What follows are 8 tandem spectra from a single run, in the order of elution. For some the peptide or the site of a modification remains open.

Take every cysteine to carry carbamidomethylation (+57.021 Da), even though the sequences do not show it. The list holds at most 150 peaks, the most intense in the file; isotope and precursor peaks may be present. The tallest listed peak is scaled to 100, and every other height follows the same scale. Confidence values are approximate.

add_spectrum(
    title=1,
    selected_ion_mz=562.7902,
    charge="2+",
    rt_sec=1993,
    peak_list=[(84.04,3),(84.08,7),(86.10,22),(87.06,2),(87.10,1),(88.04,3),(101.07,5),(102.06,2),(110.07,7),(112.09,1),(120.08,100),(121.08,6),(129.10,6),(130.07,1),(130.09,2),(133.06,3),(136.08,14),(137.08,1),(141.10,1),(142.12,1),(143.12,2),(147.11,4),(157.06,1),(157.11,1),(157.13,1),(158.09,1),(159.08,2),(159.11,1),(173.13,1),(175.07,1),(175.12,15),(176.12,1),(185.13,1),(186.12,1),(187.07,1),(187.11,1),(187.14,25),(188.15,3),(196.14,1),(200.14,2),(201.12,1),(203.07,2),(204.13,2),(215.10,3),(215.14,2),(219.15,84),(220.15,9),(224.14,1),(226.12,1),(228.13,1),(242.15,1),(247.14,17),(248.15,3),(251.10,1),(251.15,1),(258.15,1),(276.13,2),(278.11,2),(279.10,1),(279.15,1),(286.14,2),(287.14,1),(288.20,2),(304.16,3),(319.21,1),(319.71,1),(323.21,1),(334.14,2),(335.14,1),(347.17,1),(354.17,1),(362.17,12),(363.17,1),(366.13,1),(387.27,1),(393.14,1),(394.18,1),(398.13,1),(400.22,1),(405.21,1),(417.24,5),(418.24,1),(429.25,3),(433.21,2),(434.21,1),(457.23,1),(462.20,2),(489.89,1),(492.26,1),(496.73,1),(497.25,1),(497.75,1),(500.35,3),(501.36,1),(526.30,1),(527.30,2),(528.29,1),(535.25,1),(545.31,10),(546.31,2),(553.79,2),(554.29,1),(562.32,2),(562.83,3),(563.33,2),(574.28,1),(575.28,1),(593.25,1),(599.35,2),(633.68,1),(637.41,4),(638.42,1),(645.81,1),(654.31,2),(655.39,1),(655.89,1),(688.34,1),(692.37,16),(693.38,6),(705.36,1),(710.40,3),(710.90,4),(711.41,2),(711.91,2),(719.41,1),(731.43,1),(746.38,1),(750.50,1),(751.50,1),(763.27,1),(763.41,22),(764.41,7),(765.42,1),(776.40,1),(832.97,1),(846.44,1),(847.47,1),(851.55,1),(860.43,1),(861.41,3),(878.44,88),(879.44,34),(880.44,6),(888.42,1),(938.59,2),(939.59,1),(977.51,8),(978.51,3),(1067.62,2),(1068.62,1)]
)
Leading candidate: FVDAFQLER [0.99]
Residues whose order the peaks leave open: none
Annotated peaks:
- 175.12: y1+
- 304.16: y2+
- 417.24: y3+
- 545.31: y4+
- 692.37: y5+
- 763.41: y6+
- 878.44: y7+
- 977.51: y8+
- 247.14: b2+
- 362.17: b3+
- 433.21: b4+
- 157.11: y1-H2O+
- 158.09: y1-NH3+
- 287.14: y2-NH3+
- 400.22: y3-NH3+
- 527.30: y4-H2O+
- 746.38: y6-NH3+
- 860.43: y7-H2O+
- 861.41: y7-NH3+
- 219.15: a2+
- 405.21: a4+
- 159.08: int. DA-CO
- 187.07: int. DA
- 187.11: int. VD-CO
- 215.10: int. VD
- 242.15: int. QL
- 276.13: int. FQ
- 286.14: int. VDA
- 334.14: int. DAF
- 347.17: int. AFQ
- 462.20: int. DAFQ
- 84.04: imm. E-H2O
- 86.10: imm. L/I
- 88.04: imm. D
- 101.07: imm. Q
- 102.06: imm. E
- 112.09: imm. R-NH3
- 120.08: imm. F
- 87.10: imm. L/I isotope
- 121.08: imm. F isotope
- 176.12: y1+ isotope
- 220.15: a2+ isotope
- 248.15: b2+ isotope
- 335.14: int. DAF isotope
- 363.17: b3+ isotope
- 418.24: y3+ isotope
- 546.31: y4+ isotope
- 693.38: y5+ isotope
- 764.41: y6+ isotope
- 765.42: y6+ 2nd isotope
- 879.44: y7+ isotope
- 880.44: y7+ 2nd isotope
- 978.51: y8+ isotope

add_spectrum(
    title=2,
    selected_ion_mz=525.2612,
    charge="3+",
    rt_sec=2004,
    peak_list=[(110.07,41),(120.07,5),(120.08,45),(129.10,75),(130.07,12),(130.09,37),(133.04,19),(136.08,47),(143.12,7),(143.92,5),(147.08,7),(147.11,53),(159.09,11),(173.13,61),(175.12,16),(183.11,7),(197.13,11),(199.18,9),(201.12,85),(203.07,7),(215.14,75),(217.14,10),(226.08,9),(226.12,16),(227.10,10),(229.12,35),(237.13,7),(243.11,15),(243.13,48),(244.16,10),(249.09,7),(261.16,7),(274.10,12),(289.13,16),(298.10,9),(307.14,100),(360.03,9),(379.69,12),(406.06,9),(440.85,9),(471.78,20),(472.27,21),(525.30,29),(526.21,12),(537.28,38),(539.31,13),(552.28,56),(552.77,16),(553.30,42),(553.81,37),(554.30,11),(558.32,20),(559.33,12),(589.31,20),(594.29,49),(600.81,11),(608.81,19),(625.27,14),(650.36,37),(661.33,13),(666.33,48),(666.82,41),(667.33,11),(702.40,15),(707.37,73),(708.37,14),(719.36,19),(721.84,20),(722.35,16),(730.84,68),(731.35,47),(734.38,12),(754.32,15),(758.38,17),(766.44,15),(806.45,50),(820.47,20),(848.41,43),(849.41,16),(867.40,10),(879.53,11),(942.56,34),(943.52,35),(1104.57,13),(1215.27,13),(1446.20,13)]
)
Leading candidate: IEDICHVLSTVCK [0.99]
Residues whose order the peaks leave open: C5-H6, S9-V11
Annotated peaks:
- 147.11: y1+
- 307.14: y2+
- 594.29: y5+
- 707.37: y6+
- 806.45: y7+
- 552.28: y9++
- 608.81: y10++
- 666.33: y11++
- 730.84: y12++
- 243.13: b2+
- 867.40: b7+
- 129.10: y1-H2O+
- 130.09: y1-NH3+
- 289.13: y2-H2O+
- 721.84: y12-H2O++
- 215.14: a2+
- 173.13: int. LS-CO
- 183.11: int. LS-H2O
- 201.12: int. LS
- 229.12: int. DI
- 237.13: int. HV
- 298.10: int. CH
- 526.21: int. DICH
- 110.07: imm. H
- 133.04: imm. C(cam)
- 708.37: y6+ isotope
- 722.35: y12-H2O++ isotope
- 731.35: y12++ isotope

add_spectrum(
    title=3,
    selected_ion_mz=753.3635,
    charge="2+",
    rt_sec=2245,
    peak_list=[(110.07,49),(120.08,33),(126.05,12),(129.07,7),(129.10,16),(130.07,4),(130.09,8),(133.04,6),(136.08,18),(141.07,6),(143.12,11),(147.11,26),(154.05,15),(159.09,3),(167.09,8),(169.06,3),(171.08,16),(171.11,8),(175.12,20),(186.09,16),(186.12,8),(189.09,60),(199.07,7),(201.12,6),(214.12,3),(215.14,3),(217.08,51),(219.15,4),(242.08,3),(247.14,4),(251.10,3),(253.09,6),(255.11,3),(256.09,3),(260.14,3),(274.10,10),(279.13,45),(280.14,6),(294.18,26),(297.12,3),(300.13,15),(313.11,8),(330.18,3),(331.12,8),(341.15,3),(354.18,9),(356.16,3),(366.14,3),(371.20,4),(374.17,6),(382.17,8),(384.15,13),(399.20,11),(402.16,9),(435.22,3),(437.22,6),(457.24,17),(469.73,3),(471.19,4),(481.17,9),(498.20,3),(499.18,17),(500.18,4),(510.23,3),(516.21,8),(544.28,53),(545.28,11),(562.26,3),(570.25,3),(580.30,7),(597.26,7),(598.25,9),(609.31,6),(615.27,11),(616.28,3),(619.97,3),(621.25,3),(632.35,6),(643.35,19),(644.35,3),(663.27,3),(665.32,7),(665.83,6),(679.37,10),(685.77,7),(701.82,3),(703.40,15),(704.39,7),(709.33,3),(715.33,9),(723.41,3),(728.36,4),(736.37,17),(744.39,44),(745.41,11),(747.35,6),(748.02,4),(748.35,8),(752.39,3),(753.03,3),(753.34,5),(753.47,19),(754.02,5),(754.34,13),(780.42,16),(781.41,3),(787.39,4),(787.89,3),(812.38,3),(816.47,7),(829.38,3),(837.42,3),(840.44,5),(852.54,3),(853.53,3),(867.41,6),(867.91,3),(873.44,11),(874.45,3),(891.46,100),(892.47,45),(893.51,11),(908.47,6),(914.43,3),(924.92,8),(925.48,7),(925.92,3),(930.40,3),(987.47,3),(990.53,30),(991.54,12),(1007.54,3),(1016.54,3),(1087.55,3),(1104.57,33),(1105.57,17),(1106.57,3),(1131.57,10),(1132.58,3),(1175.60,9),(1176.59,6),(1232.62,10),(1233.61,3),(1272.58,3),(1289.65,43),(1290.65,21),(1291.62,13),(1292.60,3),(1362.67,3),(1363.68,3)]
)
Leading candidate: SEGGANVFTVSYFK [0.99]
Residues whose order the peaks leave open: S1-E2
Annotated peaks:
- 147.11: y1+
- 294.18: y2+
- 457.24: y3+
- 544.28: y4+
- 643.35: y5+
- 744.39: y6+
- 891.46: y7+
- 990.53: y8+
- 1104.57: y9+
- 1175.60: y10+
- 1232.62: y11+
- 1289.65: y12+
- 217.08: b2+
- 274.10: b3+
- 331.12: b4+
- 402.16: b5+
- 516.21: b6+
- 615.27: b7+
- 129.10: y1-H2O+
- 130.09: y1-NH3+
- 1087.55: y9-NH3+
- 199.07: b2-H2O+
- 256.09: b3-H2O+
- 313.11: b4-H2O+
- 384.15: b5-H2O+
- 498.20: b6-H2O+
- 499.18: b6-NH3+
- 597.26: b7-H2O+
- 598.25: b7-NH3+
- 189.09: a2+
- 374.17: a5+
- 129.07: int. GA
- 186.09: int. AN
- 186.12: int. NV-CO
- 201.12: int. TV
- 214.12: int. NV
- 219.15: int. VF-CO
- 247.14: int. VF
- 251.10: int. SY
- 300.13: int. GGAN
- 435.22: int. FTVS
- 120.08: imm. F
- 136.08: imm. Y
- 500.18: b6-NH3+ isotope
- 545.28: y4+ isotope
- 644.35: y5+ isotope
- 892.47: y7+ isotope
- 991.54: y8+ isotope
- 1105.57: y9+ isotope
- 1106.57: y9+ 2nd isotope
- 1176.59: y10+ isotope
- 1290.65: y12+ isotope

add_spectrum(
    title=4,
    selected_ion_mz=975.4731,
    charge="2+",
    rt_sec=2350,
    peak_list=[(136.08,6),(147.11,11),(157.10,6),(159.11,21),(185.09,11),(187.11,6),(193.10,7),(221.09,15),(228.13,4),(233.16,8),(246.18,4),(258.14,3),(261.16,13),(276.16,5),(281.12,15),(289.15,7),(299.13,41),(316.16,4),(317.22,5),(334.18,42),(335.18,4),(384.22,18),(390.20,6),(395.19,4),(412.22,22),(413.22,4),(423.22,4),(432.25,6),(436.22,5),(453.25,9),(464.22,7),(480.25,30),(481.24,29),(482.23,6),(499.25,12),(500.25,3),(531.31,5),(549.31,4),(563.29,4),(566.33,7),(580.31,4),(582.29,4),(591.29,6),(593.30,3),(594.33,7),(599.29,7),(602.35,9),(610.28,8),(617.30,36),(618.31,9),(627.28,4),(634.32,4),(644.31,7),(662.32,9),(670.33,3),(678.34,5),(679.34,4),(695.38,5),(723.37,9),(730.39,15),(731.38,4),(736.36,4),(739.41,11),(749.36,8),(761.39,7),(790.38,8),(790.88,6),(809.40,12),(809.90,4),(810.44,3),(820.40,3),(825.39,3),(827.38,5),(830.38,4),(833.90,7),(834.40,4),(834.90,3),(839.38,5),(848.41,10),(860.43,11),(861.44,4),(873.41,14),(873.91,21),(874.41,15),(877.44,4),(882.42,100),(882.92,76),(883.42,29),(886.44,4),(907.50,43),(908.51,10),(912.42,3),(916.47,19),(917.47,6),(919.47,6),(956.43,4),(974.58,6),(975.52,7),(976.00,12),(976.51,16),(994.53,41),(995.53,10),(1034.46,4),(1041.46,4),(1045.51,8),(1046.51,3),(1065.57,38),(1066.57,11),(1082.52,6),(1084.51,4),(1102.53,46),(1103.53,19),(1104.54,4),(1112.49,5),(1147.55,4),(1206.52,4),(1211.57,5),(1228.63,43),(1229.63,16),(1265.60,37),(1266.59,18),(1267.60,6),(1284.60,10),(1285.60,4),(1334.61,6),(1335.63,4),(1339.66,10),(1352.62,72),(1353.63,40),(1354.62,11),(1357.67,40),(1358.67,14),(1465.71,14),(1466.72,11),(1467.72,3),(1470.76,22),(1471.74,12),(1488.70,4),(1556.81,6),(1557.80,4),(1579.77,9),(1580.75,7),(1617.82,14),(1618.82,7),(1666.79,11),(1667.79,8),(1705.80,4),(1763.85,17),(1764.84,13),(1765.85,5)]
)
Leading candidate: SVPSNLSYGEWLHGFEK [0.99]
Residues whose order the peaks leave open: S1-V2
Annotated peaks:
- 147.11: y1+
- 276.16: y2+
- 423.22: y3+
- 480.25: y4+
- 617.30: y5+
- 730.39: y6+
- 916.47: y7+
- 1045.51: y8+
- 1102.53: y9+
- 1265.60: y10+
- 1352.62: y11+
- 1465.71: y12+
- 790.38: y13++
- 1666.79: y14+
- 833.90: y14++
- 1763.85: y15+
- 882.42: y15++
- 187.11: b2+
- 848.41: b8+
- 258.14: y2-H2O+
- 599.29: y5-H2O+
- 1084.51: y9-H2O+
- 1334.61: y11-H2O+
- 825.39: y14-NH3++
- 873.41: y15-H2O++
- 873.91: y15-NH3++
- 580.31: b6-H2O+
- 159.11: a2+
- 157.10: int. PS-CO
- 185.09: int. PS
- 193.10: int. YG-CO
- 221.09: int. YG
- 228.13: int. NL
- 281.12: int. PSN-H2O
- 299.13: int. PSN
- 412.22: int. PSNL
- 499.25: int. PSNLS
- 136.08: imm. Y
- 413.22: int. PSNL isotope
- 500.25: int. PSNLS isotope
- 618.31: y5+ isotope
- 790.88: y13++ isotope
- 834.40: y14++ isotope
- 834.90: y14++ 2nd isotope
- 874.41: y15-NH3++ isotope
- 882.92: y15++ isotope
- 883.42: y15++ 2nd isotope
- 917.47: y7+ isotope
- 1046.51: y8+ isotope
- 1103.53: y9+ isotope
- 1104.54: y9+ 2nd isotope
- 1266.59: y10+ isotope
- 1267.60: y10+ 2nd isotope
- 1335.63: y11-H2O+ isotope
- 1353.63: y11+ isotope
- 1354.62: y11+ 2nd isotope
- 1466.72: y12+ isotope
- 1467.72: y12+ 2nd isotope
- 1667.79: y14+ isotope
- 1764.84: y15+ isotope
- 1765.85: y15+ 2nd isotope

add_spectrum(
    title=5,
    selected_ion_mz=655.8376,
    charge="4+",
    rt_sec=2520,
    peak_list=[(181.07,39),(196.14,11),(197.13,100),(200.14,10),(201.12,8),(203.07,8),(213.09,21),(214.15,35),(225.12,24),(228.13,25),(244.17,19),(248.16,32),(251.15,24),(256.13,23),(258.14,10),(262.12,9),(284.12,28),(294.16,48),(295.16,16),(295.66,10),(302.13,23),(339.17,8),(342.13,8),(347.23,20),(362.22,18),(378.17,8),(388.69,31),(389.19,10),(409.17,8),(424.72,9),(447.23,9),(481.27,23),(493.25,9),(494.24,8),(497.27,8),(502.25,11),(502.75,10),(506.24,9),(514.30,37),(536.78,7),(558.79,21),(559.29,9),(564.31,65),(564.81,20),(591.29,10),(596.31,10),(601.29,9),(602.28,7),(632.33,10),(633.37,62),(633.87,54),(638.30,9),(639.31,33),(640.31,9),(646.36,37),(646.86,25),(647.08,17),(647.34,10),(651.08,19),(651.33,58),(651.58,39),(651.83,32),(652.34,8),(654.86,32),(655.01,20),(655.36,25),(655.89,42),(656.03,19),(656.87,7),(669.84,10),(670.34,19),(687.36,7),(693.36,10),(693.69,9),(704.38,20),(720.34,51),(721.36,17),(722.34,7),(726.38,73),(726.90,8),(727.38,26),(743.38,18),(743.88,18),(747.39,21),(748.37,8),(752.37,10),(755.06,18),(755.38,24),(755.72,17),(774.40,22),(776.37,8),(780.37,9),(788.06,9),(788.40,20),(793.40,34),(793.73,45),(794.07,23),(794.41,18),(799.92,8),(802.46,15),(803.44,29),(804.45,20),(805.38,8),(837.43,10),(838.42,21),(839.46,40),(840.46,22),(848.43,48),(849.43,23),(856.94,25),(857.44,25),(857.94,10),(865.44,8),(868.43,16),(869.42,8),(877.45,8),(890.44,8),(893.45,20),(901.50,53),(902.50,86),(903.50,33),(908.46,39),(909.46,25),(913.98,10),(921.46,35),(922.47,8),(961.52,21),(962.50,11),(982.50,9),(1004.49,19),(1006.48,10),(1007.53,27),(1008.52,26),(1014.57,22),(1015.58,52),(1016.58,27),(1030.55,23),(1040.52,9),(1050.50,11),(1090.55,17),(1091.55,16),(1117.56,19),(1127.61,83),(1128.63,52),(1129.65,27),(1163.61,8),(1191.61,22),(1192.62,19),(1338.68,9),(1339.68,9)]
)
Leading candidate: QIDSVNHINLFFTELKEEDVTK as its M+1 isotope [0.90]
Residues whose order the peaks leave open: Q1-I2, S4-I8, E18-D19, T21-K22
Annotated peaks:
- 248.16: y2+
- 347.23: y3+
- 591.29: y5+
- 720.34: y6+
- 848.43: y7+
- 424.72: y7++
- 961.52: y8+
- 481.27: y8++
- 1090.55: y9+
- 1191.61: y10+
- 596.31: y10++
- 1338.68: y11+
- 669.84: y11++
- 743.38: y12++
- 799.92: y13++
- 856.94: y14++
- 755.06: y19+++
- 793.40: y20+++
- 536.78: y9-H2O++
- 225.12: b2-NH3+
- 339.17: b3-H2O+
- 639.31: b6-H2O+
- 776.37: b7-H2O+
- 388.69: b7-H2O++
- 890.44: b8-NH3+
- 1004.49: b9-NH3+
- 502.25: b9-H2O++
- 1117.56: b10-NH3+
- 558.79: b10-H2O++
- 632.33: b11-H2O++
- 877.45: b15-H2O++
- 214.15: a2+
- 651.08: precursor-H2O++++
- 651.33: precursor-NH3++++
- 284.12: int. DSV-H2O
- 302.13: int. DSV
- 389.19: b7-H2O++ isotope
- 502.75: b9-H2O++ isotope
- 559.29: b10-H2O++ isotope
- 640.31: b6-H2O+ isotope
- 651.58: precursor-NH3++++ isotope
- 651.83: precursor-NH3++++ 2nd isotope
- 670.34: y11++ isotope
- 743.88: y12++ isotope
- 793.73: y20+++ isotope
- 849.43: y7+ isotope
- 857.44: y14++ isotope
- 857.94: y14++ 2nd isotope
- 1091.55: y9+ isotope
- 1192.62: y10+ isotope
- 1339.68: y11+ isotope

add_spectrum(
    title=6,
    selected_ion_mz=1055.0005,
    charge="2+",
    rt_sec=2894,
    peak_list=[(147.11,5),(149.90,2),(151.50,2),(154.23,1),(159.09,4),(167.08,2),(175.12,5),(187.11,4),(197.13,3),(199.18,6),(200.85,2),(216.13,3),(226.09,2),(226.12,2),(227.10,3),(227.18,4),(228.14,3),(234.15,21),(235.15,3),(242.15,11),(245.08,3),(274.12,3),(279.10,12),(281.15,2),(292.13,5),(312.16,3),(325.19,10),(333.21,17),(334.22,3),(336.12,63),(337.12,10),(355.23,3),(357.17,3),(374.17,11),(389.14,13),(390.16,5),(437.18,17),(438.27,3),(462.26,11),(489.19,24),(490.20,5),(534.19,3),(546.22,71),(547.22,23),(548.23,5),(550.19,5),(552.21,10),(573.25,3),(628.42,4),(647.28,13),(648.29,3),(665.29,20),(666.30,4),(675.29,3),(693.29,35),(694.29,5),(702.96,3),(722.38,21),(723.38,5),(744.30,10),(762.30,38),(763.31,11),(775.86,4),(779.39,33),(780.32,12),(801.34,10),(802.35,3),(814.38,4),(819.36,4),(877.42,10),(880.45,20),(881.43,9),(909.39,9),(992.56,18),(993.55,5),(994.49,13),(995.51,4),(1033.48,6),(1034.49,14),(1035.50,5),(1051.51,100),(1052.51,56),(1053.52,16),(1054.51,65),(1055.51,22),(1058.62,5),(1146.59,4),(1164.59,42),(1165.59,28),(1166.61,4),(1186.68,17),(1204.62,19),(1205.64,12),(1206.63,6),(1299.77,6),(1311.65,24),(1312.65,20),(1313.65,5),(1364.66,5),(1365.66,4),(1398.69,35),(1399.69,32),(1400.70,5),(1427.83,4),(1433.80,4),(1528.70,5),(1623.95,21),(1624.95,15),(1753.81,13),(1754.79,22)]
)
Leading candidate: QVYDGFSFIGNTGPYEVSK as its M+1 isotope [0.75] or Q[+0.9840]VYDGFSFIGNTGPYEVSK [0.15]
Deamidation and a 13C precursor both add about 1 Da.
Annotated peaks, taking the likeliest candidate:
- 147.11: y1+
- 234.15: y2+
- 333.21: y3+
- 462.26: y4+
- 722.38: y6+
- 779.39: y7+
- 880.45: y8+
- 994.49: y9+
- 1051.51: y10+
- 1164.59: y11+
- 1311.65: y12+
- 1398.69: y13+
- 228.14: b2+
- 216.13: y2-H2O+
- 1033.48: y10-H2O+
- 1034.49: y10-NH3+
- 1146.59: y11-H2O+
- 374.17: b3-NH3+
- 489.19: b4-NH3+
- 546.22: b5-NH3+
- 693.29: b6-NH3+
- 780.32: b7-NH3+
- 1054.51: precursor++
- 187.11: int. VS
- 274.12: int. GFS-H2O
- 279.10: int. YD
- 292.13: int. GFS
- 336.12: int. YDG
- 390.16: int. PYE
- 235.15: y2+ isotope
- 334.22: y3+ isotope
- 337.12: int. YDG isotope
- 490.20: b4-NH3+ isotope
- 547.22: b5-NH3+ isotope
- 548.23: b5-NH3+ 2nd isotope
- 694.29: b6-NH3+ isotope
- 723.38: y6+ isotope
- 1052.51: y10+ isotope
- 1165.59: y11+ isotope
- 1312.65: y12+ isotope
- 1313.65: y12+ 2nd isotope
- 1399.69: y13+ isotope
- 1400.70: y13+ 2nd isotope
Likely also present: EDLQPVQIQSLETLGVLAR, 2+, precursor 1055.08. Ions: y1+ 175.12, b2+ 245.08, y10+ 1058.62, y11+ 1186.68, y12+ 1299.77, y13+ 1427.83, y15+ 1623.95

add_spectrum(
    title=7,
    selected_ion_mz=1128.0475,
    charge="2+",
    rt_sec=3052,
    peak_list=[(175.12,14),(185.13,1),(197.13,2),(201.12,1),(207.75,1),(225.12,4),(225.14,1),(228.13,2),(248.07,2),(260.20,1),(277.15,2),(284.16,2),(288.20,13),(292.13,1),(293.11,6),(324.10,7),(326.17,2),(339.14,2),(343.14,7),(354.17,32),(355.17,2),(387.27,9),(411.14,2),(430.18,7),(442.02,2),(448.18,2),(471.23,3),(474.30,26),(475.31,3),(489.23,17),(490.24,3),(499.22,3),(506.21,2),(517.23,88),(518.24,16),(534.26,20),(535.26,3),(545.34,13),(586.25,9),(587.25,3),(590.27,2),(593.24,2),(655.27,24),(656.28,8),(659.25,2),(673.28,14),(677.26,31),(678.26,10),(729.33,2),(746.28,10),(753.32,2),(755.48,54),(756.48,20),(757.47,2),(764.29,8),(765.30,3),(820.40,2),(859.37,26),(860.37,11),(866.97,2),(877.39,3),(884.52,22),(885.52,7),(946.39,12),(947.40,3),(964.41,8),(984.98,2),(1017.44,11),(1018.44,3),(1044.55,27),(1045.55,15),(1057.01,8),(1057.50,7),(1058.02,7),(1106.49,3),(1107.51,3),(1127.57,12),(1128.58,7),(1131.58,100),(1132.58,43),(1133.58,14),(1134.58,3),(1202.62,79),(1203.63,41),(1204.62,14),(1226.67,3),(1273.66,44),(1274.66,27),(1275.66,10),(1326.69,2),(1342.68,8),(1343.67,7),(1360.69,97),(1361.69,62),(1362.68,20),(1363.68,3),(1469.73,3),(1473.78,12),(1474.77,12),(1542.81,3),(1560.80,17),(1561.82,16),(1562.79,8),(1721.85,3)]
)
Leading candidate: QLEYCSLSAASCEPLASVLR as its M+1 isotope [0.90]
Residues whose order the peaks leave open: Q1-Y4, P14-L15
Annotated peaks:
- 175.12: y1+
- 288.20: y2+
- 387.27: y3+
- 474.30: y4+
- 545.34: y5+
- 755.48: y7+
- 884.52: y8+
- 1044.55: y9+
- 1131.58: y10+
- 1202.62: y11+
- 1273.66: y12+
- 1360.69: y13+
- 1473.78: y14+
- 1560.80: y15+
- 534.26: b4+
- 1342.68: y13-H2O+
- 1542.81: y15-H2O+
- 225.12: b2-NH3+
- 354.17: b3-NH3+
- 517.23: b4-NH3+
- 677.26: b5-NH3+
- 764.29: b6-NH3+
- 877.39: b7-NH3+
- 964.41: b8-NH3+
- 1106.49: b10-NH3+
- 185.13: int. LA
- 201.12: int. SL
- 248.07: int. CS
- 293.11: int. EY
- 324.10: int. YC
- 411.14: int. YCS
- 448.18: int. CSLS
- 355.17: b3-NH3+ isotope
- 475.31: y4+ isotope
- 518.24: b4-NH3+ isotope
- 535.26: b4+ isotope
- 678.26: b5-NH3+ isotope
- 756.48: y7+ isotope
- 757.47: y7+ 2nd isotope
- 765.30: b6-NH3+ isotope
- 885.52: y8+ isotope
- 1045.55: y9+ isotope
- 1132.58: y10+ isotope
- 1133.58: y10+ 2nd isotope
- 1203.63: y11+ isotope
- 1204.62: y11+ 2nd isotope
- 1274.66: y12+ isotope
- 1275.66: y12+ 2nd isotope
- 1361.69: y13+ isotope
- 1561.82: y15+ isotope

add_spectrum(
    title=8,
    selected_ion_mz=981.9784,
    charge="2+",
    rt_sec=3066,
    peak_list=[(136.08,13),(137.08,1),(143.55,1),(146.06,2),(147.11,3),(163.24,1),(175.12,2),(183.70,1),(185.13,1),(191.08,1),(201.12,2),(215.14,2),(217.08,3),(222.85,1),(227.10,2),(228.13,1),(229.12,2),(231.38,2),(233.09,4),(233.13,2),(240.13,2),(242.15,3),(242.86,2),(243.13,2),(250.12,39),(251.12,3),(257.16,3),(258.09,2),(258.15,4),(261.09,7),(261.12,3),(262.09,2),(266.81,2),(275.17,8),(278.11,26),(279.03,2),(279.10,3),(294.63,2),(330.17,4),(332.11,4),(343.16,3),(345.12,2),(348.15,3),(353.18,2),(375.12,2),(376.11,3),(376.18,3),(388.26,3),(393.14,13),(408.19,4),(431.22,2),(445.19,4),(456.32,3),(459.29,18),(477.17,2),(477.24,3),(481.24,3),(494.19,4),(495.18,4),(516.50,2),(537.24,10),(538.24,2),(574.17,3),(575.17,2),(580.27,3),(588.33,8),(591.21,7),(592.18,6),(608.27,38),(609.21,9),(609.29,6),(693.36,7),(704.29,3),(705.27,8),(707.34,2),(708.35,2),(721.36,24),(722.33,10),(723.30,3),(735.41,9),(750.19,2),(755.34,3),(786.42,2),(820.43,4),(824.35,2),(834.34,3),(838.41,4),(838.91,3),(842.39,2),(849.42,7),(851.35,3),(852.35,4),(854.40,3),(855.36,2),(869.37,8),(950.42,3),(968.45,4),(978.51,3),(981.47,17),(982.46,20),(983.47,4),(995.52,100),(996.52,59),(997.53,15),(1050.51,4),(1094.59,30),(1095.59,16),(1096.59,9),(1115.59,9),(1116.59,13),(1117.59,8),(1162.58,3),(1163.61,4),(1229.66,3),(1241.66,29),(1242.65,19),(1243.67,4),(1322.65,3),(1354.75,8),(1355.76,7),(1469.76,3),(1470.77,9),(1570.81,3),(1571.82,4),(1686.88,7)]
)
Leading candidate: NYDTDLFVPYFEAIQK [0.99]
Residues whose order the peaks leave open: N1-Y2, P9-Y10
Annotated peaks:
- 147.11: y1+
- 275.17: y2+
- 388.26: y3+
- 459.29: y4+
- 588.33: y5+
- 735.41: y6+
- 995.52: y8+
- 1094.59: y9+
- 1241.66: y10+
- 1354.75: y11+
- 1469.76: y12+
- 1570.81: y13+
- 278.11: b2+
- 393.14: b3+
- 494.19: b4+
- 609.21: b5+
- 869.37: b7+
- 968.45: b8+
- 257.16: y2-H2O+
- 258.15: y2-NH3+
- 261.09: b2-NH3+
- 375.12: b3-H2O+
- 376.11: b3-NH3+
- 477.17: b4-NH3+
- 591.21: b5-H2O+
- 592.18: b5-NH3+
- 704.29: b6-H2O+
- 705.27: b6-NH3+
- 851.35: b7-H2O+
- 852.35: b7-NH3+
- 950.42: b8-H2O+
- 250.12: a2+
- 185.13: int. AI
- 201.12: int. DL-CO
- 217.08: int. DT
- 229.12: int. DL
- 233.13: int. PY-CO
- 242.15: int. IQ
- 261.12: int. PY
- 279.10: int. YD
- 330.17: int. TDL
- 332.11: int. DTD
- 348.15: int. FEA
- 376.18: int. DLF
- 408.19: int. PYF
- 445.19: int. DTDL
- 477.24: int. TDLF
- 537.24: int. PYFE
- 608.27: int. PYFEA
- 721.36: int. PYFEAI
- 136.08: imm. Y
- 137.08: imm. Y isotope
- 251.12: a2+ isotope
- 538.24: int. PYFE isotope
- 996.52: y8+ isotope
- 997.53: y8+ 2nd isotope
- 1095.59: y9+ isotope
- 1096.59: y9+ 2nd isotope
- 1242.65: y10+ isotope
- 1243.67: y10+ 2nd isotope
- 1355.76: y11+ isotope
- 1571.82: y13+ isotope

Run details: The origin of the sample is Homo sapiens. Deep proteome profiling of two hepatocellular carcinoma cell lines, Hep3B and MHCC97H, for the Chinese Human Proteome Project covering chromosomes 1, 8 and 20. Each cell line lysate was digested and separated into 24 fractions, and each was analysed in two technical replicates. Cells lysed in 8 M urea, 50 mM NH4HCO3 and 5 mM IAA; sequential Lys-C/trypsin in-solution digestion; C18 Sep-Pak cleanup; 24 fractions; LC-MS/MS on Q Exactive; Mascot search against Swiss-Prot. Sample details: run type: fraction series; strain: Hep3B; material: cells; health: hepatocellular carcinoma; method: Q Exactive, data-dependent LC-MS/MS; fraction: fraction 10. Fragmentation technique: HCD.